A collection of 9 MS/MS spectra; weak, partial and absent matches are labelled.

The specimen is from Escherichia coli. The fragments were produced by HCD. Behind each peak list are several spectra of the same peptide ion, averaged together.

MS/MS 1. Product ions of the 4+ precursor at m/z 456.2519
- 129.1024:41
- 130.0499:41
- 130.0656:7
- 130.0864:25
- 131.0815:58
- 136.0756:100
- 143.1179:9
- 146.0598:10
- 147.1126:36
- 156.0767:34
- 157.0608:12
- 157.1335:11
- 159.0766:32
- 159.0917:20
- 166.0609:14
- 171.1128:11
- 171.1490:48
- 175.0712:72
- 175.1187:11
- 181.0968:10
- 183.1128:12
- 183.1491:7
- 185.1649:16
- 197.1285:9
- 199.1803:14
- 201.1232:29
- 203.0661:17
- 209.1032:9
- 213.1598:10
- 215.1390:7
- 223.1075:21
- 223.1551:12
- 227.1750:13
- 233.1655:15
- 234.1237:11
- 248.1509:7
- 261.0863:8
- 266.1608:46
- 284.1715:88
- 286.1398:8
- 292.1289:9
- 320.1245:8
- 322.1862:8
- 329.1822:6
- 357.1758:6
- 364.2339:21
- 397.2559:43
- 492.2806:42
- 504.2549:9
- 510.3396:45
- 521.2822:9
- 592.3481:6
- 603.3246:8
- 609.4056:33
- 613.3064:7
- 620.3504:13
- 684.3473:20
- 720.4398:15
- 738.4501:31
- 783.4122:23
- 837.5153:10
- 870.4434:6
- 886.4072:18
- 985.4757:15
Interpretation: DSYQLHAAVVEVIIHK
Confidence in the match: secure
Lower-ranked matches: -
Annotation:
147.11 → y(1)
284.17 → y(2)
397.26 → y(3)
510.34 → y(4)
609.41 → y(5)
738.45 → y(6)
837.52 → y(7)
203.07 → b(2)
886.41 → b(8)
985.48 → b(9)
129.10 → y(1)-H2O
130.09 → y(1)-NH3
266.16 → y(2)-H2O
720.44 → y(6)-H2O
175.07 → a(2)
322.19 → int LHA
364.23 → int IIH
136.08 → imm. Y

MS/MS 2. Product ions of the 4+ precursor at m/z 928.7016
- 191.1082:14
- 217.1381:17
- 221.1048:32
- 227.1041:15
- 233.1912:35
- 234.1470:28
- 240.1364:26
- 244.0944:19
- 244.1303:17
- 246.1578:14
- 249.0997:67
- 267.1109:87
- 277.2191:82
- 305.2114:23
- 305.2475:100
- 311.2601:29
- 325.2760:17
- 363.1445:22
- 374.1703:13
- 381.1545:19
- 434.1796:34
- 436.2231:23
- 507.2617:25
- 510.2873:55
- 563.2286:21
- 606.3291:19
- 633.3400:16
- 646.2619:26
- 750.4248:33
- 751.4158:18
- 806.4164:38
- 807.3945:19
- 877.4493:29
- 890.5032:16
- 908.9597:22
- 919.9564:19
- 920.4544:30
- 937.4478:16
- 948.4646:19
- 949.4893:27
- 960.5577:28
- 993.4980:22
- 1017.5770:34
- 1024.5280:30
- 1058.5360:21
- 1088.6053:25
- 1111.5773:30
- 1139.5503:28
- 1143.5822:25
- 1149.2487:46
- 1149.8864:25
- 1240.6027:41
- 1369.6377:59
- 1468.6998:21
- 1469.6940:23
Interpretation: EHN[Deamidated]AEVTGFIRFEVGEGIEKVETDFAAEVAAMSK
Confidence in the match: favoured
Lower-ranked matches: EHNAEVTGFIR[Deamidated]FEVGEGIEKVETDFAAEVAAMSK, outside chance
Annotation (first sequence):
234.15 → y(2)
436.22 → y(4)
507.26 → y(5)
606.33 → y(6)
806.42 → y(8)
877.45 → y(9)
1024.53 → y(10)
1139.55 → y(11)
1240.60 → y(12)
1369.64 → y(13)
1468.70 → y(14)
919.96 → y(17)²⁺
948.46 → y(18)²⁺
1149.25 → y(32)³⁺
267.11 → b(2)
908.96 → b(16)²⁺
937.45 → b(17)²⁺
1058.54 → b(19)²⁺
249.10 → b(2)-H2O
807.39 → b(14)-NH3²⁺
244.09 → int GEG
920.45 → y(17)²⁺ iso1
1469.69 → y(14) iso1

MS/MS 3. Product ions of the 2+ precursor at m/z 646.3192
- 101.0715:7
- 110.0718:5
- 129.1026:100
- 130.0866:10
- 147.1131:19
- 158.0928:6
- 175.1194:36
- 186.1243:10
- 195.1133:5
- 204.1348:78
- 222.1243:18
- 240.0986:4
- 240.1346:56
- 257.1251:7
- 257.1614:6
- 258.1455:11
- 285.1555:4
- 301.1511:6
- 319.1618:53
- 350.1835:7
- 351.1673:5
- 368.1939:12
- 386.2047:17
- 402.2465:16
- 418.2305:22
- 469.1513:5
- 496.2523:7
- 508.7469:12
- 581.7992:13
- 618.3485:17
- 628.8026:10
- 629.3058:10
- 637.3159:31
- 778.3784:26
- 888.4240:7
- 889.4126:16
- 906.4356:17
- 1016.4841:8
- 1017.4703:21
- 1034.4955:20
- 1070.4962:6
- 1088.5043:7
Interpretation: EKQQC[Carbamidomethyl]SLVDGK
Confidence in the match: secure
Lower-ranked matches: -
Annotation:
147.11 → y(1)
204.13 → y(2)
319.16 → y(3)
418.23 → y(4)
618.35 → y(6)
778.38 → y(7)
906.44 → y(8)
1034.50 → y(9)
581.80 → y(10)²⁺
258.15 → b(2)
386.20 → b(3)
1088.50 → b(9)
129.10 → y(1)-H2O
130.09 → y(1)-NH3
186.12 → y(2)-H2O
301.15 → y(3)-H2O
888.42 → y(8)-H2O
889.41 → y(8)-NH3
1016.48 → y(9)-H2O
1017.47 → y(9)-NH3
508.75 → y(9)-H2O²⁺
240.13 → b(2)-H2O
368.19 → b(3)-H2O
496.25 → b(4)-H2O
1070.50 → b(9)-H2O
637.32 → precursor-H2O²⁺
257.13 → int QQ
257.16 → int KQ
101.07 → imm. Q

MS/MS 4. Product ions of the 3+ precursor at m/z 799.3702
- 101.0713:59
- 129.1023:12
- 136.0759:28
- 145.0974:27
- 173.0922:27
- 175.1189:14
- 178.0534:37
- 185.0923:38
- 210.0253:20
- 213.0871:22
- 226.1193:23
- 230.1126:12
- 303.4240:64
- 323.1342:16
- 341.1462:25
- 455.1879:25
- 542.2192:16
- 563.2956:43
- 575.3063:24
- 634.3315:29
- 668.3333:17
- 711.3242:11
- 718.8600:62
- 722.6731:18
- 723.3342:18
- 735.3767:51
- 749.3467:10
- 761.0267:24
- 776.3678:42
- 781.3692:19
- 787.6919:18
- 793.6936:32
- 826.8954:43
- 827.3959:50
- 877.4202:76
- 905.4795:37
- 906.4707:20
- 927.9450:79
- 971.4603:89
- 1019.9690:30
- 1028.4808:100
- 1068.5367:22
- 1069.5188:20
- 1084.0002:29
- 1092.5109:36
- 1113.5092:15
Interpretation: DPQNSTTTDTGETPRIEGFSSR
Confidence in the match: secure
Lower-ranked matches: -
Annotation:
175.12 → y(1)
575.31 → y(10)²⁺
668.33 → y(12)²⁺
718.86 → y(13)²⁺
776.37 → y(14)²⁺
826.90 → y(15)²⁺
877.42 → y(16)²⁺
927.95 → y(17)²⁺
971.46 → y(18)²⁺
1028.48 → y(19)²⁺
1092.51 → y(20)²⁺
761.03 → y(21)³⁺
213.09 → b(2)
341.15 → b(3)
455.19 → b(4)
542.22 → b(5)
1019.97 → y(19)-NH3²⁺
1084.00 → y(20)-NH3²⁺
323.13 → b(3)-H2O
185.09 → a(2)
793.69 → precursor-NH3³⁺
226.12 → int PQ
101.07 → imm. Q
827.40 → y(15)²⁺ iso1

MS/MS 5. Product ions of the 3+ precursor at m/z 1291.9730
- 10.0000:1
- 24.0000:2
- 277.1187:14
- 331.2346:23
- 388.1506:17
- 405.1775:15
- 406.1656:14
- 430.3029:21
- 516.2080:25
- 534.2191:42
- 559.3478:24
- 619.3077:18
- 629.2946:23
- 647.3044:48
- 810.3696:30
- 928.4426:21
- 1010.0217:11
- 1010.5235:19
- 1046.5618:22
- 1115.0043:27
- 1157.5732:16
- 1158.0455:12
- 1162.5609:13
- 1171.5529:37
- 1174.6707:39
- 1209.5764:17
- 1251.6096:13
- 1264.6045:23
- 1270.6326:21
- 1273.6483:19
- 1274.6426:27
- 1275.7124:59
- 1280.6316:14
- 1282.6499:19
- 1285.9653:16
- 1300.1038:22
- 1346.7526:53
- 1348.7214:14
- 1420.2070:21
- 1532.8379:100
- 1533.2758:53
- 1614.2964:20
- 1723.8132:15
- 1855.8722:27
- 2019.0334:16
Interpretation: EFEQIYPKPGWVEHDPM[Oxidation]EIWATQSSTLVEVLAK
Confidence in the match: probable
Lower-ranked matches: -
Annotation:
331.23 → y(3)
430.30 → y(4)
559.35 → y(5)
1174.67 → y(11)
1275.71 → y(12)
1346.75 → y(13)
1532.84 → y(14)
2019.03 → y(18)
1010.02 → y(18)²⁺
1420.21 → y(25)²⁺
1614.30 → y(28)²⁺
277.12 → b(2)
406.17 → b(3)
534.22 → b(4)
647.30 → b(5)
810.37 → b(6)
1855.87 → b(15)
928.44 → b(15)²⁺
1115.00 → b(18)²⁺
1171.55 → b(19)²⁺
1300.10 → b(21)²⁺
388.15 → b(3)-H2O
516.21 → b(4)-H2O
629.29 → b(5)-H2O
1723.81 → b(14)-NH3
619.31 → a(5)
1270.63 → precursor-CH4SO³⁺
1285.97 → precursor-H2O³⁺
405.18 → int FEQ
1010.52 → y(18)²⁺ iso1

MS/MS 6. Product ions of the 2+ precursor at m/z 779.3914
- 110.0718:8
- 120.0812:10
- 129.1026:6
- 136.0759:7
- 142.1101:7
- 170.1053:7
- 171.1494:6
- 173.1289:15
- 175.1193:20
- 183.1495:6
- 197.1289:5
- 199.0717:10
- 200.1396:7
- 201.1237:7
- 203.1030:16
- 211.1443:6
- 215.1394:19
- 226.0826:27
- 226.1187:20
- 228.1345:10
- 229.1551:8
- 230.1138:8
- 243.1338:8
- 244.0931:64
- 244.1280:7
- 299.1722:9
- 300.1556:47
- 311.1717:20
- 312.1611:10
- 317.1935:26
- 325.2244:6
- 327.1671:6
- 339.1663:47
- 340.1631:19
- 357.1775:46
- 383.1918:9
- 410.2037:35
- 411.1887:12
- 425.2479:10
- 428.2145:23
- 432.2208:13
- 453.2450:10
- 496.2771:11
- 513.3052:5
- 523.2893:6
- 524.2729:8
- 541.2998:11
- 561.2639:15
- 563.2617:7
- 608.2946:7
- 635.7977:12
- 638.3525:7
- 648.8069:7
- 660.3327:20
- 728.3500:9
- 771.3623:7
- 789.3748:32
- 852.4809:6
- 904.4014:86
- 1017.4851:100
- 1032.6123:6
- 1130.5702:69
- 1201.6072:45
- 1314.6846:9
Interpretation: ENLALLDEVEDAAR
Confidence in the match: secure
Lower-ranked matches: -
Annotation:
175.12 → y(1)
317.19 → y(3)
432.22 → y(4)
561.26 → y(5)
660.33 → y(6)
789.37 → y(7)
904.40 → y(8)
1017.49 → y(9)
1130.57 → y(10)
1201.61 → y(11)
1314.68 → y(12)
244.09 → b(2)
357.18 → b(3)
428.21 → b(4)
541.30 → b(5)
771.36 → y(7)-H2O
226.08 → b(2)-H2O
339.17 → b(3)-H2O
410.20 → b(4)-H2O
411.19 → b(4)-NH3
523.29 → b(5)-H2O
524.27 → b(5)-NH3
513.31 → a(5)
200.14 → int NL-CO
228.13 → int NL
299.17 → int NLA

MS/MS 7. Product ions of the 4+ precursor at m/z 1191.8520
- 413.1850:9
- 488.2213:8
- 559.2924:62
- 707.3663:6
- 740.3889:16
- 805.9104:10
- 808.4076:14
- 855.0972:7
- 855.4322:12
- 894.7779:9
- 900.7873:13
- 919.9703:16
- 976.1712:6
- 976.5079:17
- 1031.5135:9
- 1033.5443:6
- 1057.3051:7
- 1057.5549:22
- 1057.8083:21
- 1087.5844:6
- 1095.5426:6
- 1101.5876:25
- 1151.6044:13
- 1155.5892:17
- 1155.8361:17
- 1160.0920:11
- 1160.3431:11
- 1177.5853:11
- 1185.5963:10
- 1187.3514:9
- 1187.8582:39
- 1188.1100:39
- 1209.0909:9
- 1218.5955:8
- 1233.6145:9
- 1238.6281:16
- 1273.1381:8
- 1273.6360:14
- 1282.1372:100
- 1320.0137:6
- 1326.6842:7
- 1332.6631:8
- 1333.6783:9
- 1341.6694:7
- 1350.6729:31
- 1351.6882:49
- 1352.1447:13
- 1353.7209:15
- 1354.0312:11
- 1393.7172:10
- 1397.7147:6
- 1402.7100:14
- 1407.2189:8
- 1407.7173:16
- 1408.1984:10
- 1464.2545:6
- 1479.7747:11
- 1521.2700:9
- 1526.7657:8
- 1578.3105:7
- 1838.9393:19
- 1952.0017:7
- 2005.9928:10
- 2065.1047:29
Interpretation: EFFDLRPYGLIQMLDLLHPIYKETAAYGHFGREHFPWEK
Confidence in the match: probable
Lower-ranked matches: -
Annotation:
559.29 → y(4)
1185.60 → y(9)
1332.66 → y(10)
1526.77 → y(12)
1031.51 → y(17)²⁺
1095.54 → y(18)²⁺
1233.61 → y(20)²⁺
1282.14 → y(21)²⁺
855.10 → y(21)³⁺
1350.67 → y(22)²⁺
900.79 → y(22)³⁺
1407.22 → y(23)²⁺
976.17 → y(24)³⁺
1521.27 → y(25)²⁺
808.41 → b(6)
1238.63 → b(10)
1479.77 → b(12)
740.39 → b(12)²⁺
805.91 → b(13)²⁺
1838.94 → b(15)
919.97 → b(15)²⁺
1952.00 → b(16)
976.51 → b(16)²⁺
2065.10 → b(17)
1101.59 → b(18)²⁺
1353.72 → b(34)³⁺
1402.71 → b(35)³⁺
1273.14 → y(21)-H2O²⁺
1273.64 → y(21)-NH3²⁺
1341.67 → y(22)-H2O²⁺
1187.35 → precursor-H2O⁴⁺
413.19 → int PWE
488.22 → int QMLD
855.43 → y(21)³⁺ iso1
1333.68 → y(10) iso1
1407.72 → y(23)²⁺ iso1
1408.20 → y(23)²⁺ iso2

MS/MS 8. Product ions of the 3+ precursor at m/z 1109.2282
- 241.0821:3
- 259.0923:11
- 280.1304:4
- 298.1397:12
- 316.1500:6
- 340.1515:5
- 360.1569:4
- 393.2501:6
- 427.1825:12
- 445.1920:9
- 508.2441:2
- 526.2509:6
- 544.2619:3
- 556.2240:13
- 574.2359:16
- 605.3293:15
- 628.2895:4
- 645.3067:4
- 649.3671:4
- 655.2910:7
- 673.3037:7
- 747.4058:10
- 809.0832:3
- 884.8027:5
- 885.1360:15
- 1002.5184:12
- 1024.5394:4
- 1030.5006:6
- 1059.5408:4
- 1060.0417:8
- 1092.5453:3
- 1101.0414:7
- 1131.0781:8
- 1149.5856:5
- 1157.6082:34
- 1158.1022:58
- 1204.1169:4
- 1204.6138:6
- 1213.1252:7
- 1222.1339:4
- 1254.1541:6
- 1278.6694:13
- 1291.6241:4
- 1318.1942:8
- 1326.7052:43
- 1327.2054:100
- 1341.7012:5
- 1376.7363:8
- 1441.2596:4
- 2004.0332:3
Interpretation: ESVEEVPLQPVN[Deamidated]PHSANRPPVVSDAAPDFVK
Confidence in the match: probable
Lower-ranked matches: -
Annotation:
393.25 → y(3)
605.33 → y(5)
747.41 → y(7)
1341.70 → y(13)
2004.03 → y(19)
1002.52 → y(19)²⁺
1060.04 → y(20)²⁺
1158.10 → y(22)²⁺
1222.13 → y(23)²⁺
1278.67 → y(24)²⁺
1327.21 → y(25)²⁺
1376.74 → y(26)²⁺
1441.26 → y(27)²⁺
316.15 → b(3)
445.19 → b(4)
574.24 → b(5)
673.30 → b(6)
1101.04 → y(21)-NH3²⁺
1149.59 → y(22)-NH3²⁺
1213.13 → y(23)-H2O²⁺
1318.19 → y(25)-H2O²⁺
298.14 → b(3)-H2O
427.18 → b(4)-H2O
556.22 → b(5)-H2O
655.29 → b(6)-H2O
1131.08 → b(21)-NH3²⁺
645.31 → a(6)
241.08 → int EE-H2O
259.09 → int EE
360.16 → int PDF

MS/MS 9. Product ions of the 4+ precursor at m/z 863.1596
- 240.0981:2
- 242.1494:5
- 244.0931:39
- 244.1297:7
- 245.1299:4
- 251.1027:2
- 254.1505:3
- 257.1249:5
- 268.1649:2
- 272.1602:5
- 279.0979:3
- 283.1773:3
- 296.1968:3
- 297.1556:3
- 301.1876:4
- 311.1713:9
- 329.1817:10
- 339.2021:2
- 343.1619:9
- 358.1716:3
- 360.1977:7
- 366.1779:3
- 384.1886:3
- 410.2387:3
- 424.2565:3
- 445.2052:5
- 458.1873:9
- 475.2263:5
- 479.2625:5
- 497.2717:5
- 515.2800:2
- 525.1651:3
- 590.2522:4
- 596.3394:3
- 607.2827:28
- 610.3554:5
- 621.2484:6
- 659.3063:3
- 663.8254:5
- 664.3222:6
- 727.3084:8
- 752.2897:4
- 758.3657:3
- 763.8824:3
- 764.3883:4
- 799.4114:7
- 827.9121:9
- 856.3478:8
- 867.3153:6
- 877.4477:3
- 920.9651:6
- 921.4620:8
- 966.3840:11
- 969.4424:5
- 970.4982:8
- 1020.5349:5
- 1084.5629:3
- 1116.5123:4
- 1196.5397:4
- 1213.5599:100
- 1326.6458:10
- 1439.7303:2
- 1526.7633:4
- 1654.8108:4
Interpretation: DQVDYMDVSTQQ[Deamidated]VVSVGASLIPFLEHDDANR
Confidence in the match: favoured
Lower-ranked matches: DQVDYMDVSTQ[Deamidated]QVVSVGASLIPFLEHDDANR, outside chance
Annotation (first sequence):
360.20 → y(3)
475.23 → y(4)
590.25 → y(5)
727.31 → y(6)
856.35 → y(7)
969.44 → y(8)
1116.51 → y(9)
1213.56 → y(10)
607.28 → y(10)²⁺
1326.65 → y(11)
663.83 → y(11)²⁺
1439.73 → y(12)
1526.76 → y(13)
763.88 → y(13)²⁺
799.41 → y(14)²⁺
1654.81 → y(15)
827.91 → y(15)²⁺
877.45 → y(16)²⁺
920.97 → y(17)²⁺
970.50 → y(18)²⁺
1084.56 → y(20)²⁺
244.09 → b(2)
343.16 → b(3)
458.19 → b(4)
621.25 → b(5)
752.29 → b(6)
867.32 → b(7)
966.38 → b(8)
1196.54 → y(10)-NH3
244.13 → int SVG
245.13 → int PF
251.10 → int DY-CO
254.15 → int ASL-H2O
272.16 → int ASL
279.10 → int DY
329.18 → int GASL
525.17 → int DYMD
664.32 → y(11)²⁺ iso1
764.39 → y(13)²⁺ iso1
921.46 → y(17)²⁺ iso1